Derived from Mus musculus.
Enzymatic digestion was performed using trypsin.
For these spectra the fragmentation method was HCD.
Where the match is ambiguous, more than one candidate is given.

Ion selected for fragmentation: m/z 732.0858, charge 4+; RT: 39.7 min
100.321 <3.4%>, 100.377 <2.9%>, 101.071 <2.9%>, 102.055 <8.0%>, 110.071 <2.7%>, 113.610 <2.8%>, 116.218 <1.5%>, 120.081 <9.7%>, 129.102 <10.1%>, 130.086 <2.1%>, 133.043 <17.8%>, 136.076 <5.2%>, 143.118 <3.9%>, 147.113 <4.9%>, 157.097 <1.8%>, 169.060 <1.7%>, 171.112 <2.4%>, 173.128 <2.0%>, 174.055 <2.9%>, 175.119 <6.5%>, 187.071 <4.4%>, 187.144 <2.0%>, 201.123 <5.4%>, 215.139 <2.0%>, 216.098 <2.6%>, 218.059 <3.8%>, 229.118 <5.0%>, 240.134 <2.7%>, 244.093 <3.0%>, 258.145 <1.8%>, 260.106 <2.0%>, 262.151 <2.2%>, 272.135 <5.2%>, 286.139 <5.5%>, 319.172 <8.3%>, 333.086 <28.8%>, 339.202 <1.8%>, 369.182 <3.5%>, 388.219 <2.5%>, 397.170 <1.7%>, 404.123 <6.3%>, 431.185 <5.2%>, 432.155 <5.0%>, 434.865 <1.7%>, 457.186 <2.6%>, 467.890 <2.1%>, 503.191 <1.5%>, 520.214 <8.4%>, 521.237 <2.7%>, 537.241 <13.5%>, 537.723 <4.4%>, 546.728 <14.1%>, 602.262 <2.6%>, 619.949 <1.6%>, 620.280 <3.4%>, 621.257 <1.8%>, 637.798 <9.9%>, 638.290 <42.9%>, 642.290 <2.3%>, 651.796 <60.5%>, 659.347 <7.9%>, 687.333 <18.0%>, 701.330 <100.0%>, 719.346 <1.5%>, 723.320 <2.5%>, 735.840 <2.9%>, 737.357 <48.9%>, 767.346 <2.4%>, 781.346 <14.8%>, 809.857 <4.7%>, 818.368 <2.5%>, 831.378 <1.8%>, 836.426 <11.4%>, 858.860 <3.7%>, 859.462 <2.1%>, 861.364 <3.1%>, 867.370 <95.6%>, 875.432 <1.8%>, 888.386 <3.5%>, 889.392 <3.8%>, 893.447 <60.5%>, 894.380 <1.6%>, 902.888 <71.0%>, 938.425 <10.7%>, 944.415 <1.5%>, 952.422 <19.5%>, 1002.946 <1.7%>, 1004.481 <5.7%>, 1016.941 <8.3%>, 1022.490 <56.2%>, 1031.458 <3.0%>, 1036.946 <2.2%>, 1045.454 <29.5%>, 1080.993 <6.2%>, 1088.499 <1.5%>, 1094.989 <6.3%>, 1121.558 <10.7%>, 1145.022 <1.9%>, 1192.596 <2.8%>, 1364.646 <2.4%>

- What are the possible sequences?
  RDTC(cam)RGDSGSPLVC(cam)GDAVEGVVTW(diox)GSR (0.90)

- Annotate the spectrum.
  175.119,y_1
262.151,y_2
319.172,y_3
537.241,y_4
638.290,y_5
737.357,y_6
369.182,y_6 2+
836.426,y_7
893.447,y_8
1022.490,y_9
1121.558,y_10
1192.596,y_11
1364.646,y_13
272.135,b_2
861.364,b_7
431.185,b_7 2+
546.728,b_10 2+
397.170,b_11 3+
651.796,b_12 2+
434.865,b_12 3+
701.330,b_13 2+
467.890,b_13 3+
781.346,b_14 2+
521.237,b_14 3+
809.857,b_15 2+
867.370,b_16 2+
902.888,b_17 2+
602.262,b_17 3+
952.422,b_18 2+
1016.941,b_19 2+
1045.454,b_20 2+
1094.989,b_21 2+
520.214,y_4-NH3
620.280,y_5-H2O
621.257,y_5-NH3
719.346,y_6-H2O
875.432,y_8-H2O
1004.481,y_9-H2O
537.723,b_10-H2O 2+
858.860,b_16-NH3 2+
894.380,b_17-NH3 2+
1036.946,b_20-NH3 2+
129.102,internal-GV-CO
143.118,internal-AV-CO
157.097,internal-GV
171.112,internal-AV
173.128,internal-VT-CO
187.071,internal-DA
201.123,internal-VT
218.059,internal-C(cam)G
229.118,internal-VE
244.093,internal-GDA
260.106,internal-VC(cam)
286.139,internal-DAV
333.086,internal-C(cam)GD
404.123,internal-C(cam)GDA
432.155,internal-VC(cam)GD
642.290,internal-PLVC(cam)GD
102.055,immonium E
133.043,immonium C(cam)

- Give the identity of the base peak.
  m/z 701.330 represents b_13 2+, namely the first 13 residues (RDTCRGDSGSPLV), charge 2+.

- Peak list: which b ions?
  b2, b7, b10, b11, b12, b13, b14, b15, b16, b17, b18, b19, b20 and b21.

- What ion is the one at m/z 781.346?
  m/z 781.346 represents b_14 2+, namely the first 14 residues (RDTCRGDSGSPLVC), charge 2+.